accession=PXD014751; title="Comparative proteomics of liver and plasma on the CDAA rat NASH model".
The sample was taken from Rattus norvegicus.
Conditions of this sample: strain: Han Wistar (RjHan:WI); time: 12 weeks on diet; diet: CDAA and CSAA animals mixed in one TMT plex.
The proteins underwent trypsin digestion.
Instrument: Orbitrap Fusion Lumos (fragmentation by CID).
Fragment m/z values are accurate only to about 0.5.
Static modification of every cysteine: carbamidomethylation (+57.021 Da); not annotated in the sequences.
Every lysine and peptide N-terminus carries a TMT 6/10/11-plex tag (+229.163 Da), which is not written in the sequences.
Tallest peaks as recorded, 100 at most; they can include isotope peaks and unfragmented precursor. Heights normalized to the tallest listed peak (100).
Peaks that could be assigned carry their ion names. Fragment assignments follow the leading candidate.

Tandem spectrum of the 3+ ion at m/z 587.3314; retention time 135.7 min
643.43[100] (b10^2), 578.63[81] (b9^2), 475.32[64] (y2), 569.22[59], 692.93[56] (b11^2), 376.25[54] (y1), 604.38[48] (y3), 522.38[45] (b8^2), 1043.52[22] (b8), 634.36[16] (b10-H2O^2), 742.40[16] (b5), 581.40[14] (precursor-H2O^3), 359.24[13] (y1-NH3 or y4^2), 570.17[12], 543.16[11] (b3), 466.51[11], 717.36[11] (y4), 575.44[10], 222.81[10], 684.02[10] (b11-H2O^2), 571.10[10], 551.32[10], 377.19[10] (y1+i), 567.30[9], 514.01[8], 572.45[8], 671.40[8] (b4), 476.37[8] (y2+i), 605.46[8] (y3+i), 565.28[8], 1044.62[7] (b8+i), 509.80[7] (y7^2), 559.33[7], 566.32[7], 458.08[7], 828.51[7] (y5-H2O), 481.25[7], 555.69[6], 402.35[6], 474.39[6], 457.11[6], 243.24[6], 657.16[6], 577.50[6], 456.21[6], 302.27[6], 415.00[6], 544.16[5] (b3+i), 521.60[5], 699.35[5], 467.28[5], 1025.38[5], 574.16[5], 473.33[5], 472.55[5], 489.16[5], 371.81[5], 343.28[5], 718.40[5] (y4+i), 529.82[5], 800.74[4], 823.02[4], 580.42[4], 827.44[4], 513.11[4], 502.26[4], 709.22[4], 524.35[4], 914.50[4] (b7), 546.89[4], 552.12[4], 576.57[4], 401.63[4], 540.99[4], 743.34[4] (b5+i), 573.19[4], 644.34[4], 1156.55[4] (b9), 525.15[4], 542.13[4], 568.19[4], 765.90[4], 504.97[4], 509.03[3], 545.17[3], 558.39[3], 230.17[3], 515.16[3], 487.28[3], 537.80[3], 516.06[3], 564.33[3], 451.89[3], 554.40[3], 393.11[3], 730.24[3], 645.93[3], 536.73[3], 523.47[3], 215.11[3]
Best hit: ALEQAN[+0.9840]GELEVK (confident)
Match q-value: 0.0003
Order not shown by the fragments: A1-E3, N6-G7